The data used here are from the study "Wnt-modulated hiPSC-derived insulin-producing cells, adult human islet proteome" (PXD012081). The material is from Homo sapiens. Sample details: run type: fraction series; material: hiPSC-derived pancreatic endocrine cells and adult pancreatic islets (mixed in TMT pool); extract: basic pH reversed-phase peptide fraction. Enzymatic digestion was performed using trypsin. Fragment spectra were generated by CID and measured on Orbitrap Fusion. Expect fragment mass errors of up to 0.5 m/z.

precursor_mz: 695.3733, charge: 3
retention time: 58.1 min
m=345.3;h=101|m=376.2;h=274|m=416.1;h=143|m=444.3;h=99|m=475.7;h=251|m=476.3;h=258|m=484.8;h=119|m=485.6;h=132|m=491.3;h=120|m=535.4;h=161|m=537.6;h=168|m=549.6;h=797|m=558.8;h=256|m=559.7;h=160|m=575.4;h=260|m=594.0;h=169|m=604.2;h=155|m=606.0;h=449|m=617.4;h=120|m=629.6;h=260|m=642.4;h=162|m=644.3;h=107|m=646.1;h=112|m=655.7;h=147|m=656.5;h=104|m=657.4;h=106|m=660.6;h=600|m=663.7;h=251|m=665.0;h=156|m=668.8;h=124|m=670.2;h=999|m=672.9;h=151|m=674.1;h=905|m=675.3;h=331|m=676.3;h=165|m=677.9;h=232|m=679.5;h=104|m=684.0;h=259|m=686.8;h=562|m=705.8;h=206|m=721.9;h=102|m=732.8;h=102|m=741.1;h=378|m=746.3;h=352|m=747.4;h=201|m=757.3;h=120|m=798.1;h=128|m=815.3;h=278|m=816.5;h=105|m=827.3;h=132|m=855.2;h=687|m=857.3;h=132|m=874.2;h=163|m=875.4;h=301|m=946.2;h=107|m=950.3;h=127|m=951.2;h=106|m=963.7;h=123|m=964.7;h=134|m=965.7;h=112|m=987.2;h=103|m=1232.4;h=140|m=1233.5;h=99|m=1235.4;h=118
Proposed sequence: [+229.1629]-RGLSNPNELQAAIDSNR (0.99)
Mods: a TMT 6/10/11-plex tag on the N-terminus
Theoretical neutral mass: 2083.0973 Da
Error: +0.4 ppm
Explained intensity: 34%
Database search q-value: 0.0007
Residues whose order the peaks leave open: R1-N5, P6-N7, S15-R17
Ion assignments:
m=345.3;h=101 (n/a)|m=376.2;h=274 (y3)|m=416.1;h=143 (n/a)|m=444.3;h=99 (n/a)|m=475.7;h=251 (n/a)|m=476.3;h=258 (n/a)|m=484.8;h=119 (b7++)|m=485.6;h=132 (n/a)|m=491.3;h=120 (y4)|m=535.4;h=161 (n/a)|m=537.6;h=168 (n/a)|m=549.6;h=797 (b8++)|m=558.8;h=256 (y10++)|m=559.7;h=160 (n/a)|m=575.4;h=260 (n/a)|m=594.0;h=169 (n/a)|m=604.2;h=155 (y5)|m=606.0;h=449 (b9++)|m=617.4;h=120 (n/a)|m=629.6;h=260 (n/a)|m=642.4;h=162 (n/a)|m=644.3;h=107 (n/a)|m=646.1;h=112 (n/a)|m=655.7;h=147 (n/a)|m=656.5;h=104 (n/a)|m=657.4;h=106 (y6-H2O)|m=660.6;h=600 (n/a)|m=663.7;h=251 (n/a)|m=665.0;h=156 (n/a)|m=668.8;h=124 (n/a)|m=670.2;h=999 (b10++)|m=672.9;h=151 (n/a)|m=674.1;h=905 (n/a)|m=675.3;h=331 (n/a)|m=676.3;h=165 (n/a)|m=677.9;h=232 (n/a)|m=679.5;h=104 (n/a)|m=684.0;h=259 (n/a)|m=686.8;h=562 (n/a)|m=705.8;h=206 (n/a)|m=721.9;h=102 (n/a)|m=732.8;h=102 (n/a)|m=741.1;h=378 (b12++)|m=746.3;h=352 (y7)|m=747.4;h=201 (y7 M+1)|m=757.3;h=120 (b5)|m=798.1;h=128 (n/a)|m=815.3;h=278 (n/a)|m=816.5;h=105 (n/a)|m=827.3;h=132 (n/a)|m=855.2;h=687 (b14++)|m=857.3;h=132 (n/a)|m=874.2;h=163 (n/a)|m=875.4;h=301 (n/a)|m=946.2;h=107 (n/a)|m=950.3;h=127 (n/a)|m=951.2;h=106 (n/a)|m=963.7;h=123 (n/a)|m=964.7;h=134 (n/a)|m=965.7;h=112 (n/a)|m=987.2;h=103 (n/a)|m=1232.4;h=140 (n/a)|m=1233.5;h=99 (n/a)|m=1235.4;h=118 (n/a)